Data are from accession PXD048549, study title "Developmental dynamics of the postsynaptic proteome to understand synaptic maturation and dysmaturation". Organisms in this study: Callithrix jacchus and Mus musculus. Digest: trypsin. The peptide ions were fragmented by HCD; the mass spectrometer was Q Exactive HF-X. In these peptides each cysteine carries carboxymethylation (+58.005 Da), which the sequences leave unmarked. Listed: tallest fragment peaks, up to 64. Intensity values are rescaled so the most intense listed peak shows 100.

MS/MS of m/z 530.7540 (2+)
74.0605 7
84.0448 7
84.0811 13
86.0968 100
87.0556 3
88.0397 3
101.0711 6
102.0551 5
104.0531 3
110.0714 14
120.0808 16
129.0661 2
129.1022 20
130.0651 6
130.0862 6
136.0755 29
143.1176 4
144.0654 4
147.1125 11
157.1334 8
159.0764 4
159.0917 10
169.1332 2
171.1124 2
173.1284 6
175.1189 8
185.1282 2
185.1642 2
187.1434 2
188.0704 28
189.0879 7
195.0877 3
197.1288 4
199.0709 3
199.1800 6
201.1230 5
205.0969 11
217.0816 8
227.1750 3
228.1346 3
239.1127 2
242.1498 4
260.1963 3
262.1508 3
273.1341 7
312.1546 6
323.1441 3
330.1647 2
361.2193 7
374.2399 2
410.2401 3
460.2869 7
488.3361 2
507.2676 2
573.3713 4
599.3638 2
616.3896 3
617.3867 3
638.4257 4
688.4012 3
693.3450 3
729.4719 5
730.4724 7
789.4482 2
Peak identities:
- 205.0969: y1
- 185.1282: b2
- 242.1498: b3
- 507.2676: b5
- 693.3450: b6
- 157.1334: a2
- 323.1441: int. GHQ
- 84.0448: imm(Q-NH3)
- 86.0968: imm(L/I)
- 101.0711: imm(Q)
- 110.0714: imm(H)
- 136.0755: imm(Y)
- 159.0917: imm(W)
Assignment: AIGHQWYW - 45%